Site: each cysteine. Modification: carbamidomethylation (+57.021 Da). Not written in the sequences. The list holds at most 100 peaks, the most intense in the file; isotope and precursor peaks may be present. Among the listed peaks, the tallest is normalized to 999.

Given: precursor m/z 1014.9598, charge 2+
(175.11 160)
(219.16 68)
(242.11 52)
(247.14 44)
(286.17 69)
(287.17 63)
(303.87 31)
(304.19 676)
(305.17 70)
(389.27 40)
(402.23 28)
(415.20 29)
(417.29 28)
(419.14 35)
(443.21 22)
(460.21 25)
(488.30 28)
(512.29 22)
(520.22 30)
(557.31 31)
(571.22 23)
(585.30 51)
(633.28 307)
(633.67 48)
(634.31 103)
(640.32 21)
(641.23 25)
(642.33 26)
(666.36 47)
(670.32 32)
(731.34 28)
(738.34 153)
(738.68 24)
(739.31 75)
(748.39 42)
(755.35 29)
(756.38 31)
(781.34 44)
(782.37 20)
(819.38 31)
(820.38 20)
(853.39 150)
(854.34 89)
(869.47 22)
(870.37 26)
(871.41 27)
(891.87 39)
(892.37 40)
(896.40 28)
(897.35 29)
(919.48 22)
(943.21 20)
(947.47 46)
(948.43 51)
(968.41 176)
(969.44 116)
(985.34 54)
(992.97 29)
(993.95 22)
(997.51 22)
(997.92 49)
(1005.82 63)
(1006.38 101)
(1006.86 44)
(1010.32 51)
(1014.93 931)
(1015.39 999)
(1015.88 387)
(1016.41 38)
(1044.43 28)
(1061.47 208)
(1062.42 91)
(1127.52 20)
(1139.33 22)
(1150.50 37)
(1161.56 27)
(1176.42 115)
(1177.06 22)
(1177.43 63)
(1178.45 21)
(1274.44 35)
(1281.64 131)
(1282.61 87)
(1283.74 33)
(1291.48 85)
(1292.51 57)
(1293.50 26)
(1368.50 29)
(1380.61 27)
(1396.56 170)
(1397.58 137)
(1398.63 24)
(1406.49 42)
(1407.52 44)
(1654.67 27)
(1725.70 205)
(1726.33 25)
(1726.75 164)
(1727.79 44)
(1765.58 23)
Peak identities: 175.11 y1 +R, 419.14 y3 +DE, 520.22 y4 +T, 633.28 y5 +L, 748.39 y6 +D, 819.38 y7 +A, 947.47 y8 +Q, 1061.47 y9 +N, 1176.42 y10 +D, 1291.48 y11 +D, 1725.70 y15, 891.87 y16²⁺ +G, 247.14 b2 +FV, 417.29 b4 +GL, 488.30 b5 +A, 738.34 b7 +LD(na), 853.39 b8 +D, 968.41 b9 +D, 1281.64 b12 +NQA, 1396.56 b13 +D, 402.23 y3-NH3, 731.34 y6-NH3, 1044.43 y9-NH3, 1274.44 y11-NH3, 219.16 a2, 389.27 a4, 460.21 a5, 304.19 y2 or b3, 1005.82 precursor-H2O²⁺, 820.38 y7 13C, 854.34 b8 13C, 969.44 b9 13C, 1062.42 y9 13C, 1282.61 b12 13C, 1292.51 y11 13C, 1397.58 b13 13C
Proposed peptide: FVGLALDDDNQADLTDER with a sodium ion in place of a proton (+21.982 Da); the site is not settled
Match confidence: 90%
Lower-ranked matches: -
Protein match: Flavodoxin (fld, O52659); Taxon: Trichodesmium erythraeum

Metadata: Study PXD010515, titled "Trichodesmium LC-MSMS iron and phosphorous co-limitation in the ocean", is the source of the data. The sample was taken from Trichodesmium erythraeum IMS101. Conditions of this sample: strain: IMS101. The protease used was trypsin. Spectra were acquired on Orbitrap Fusion. Expect fragment mass errors of up to 0.5 m/z.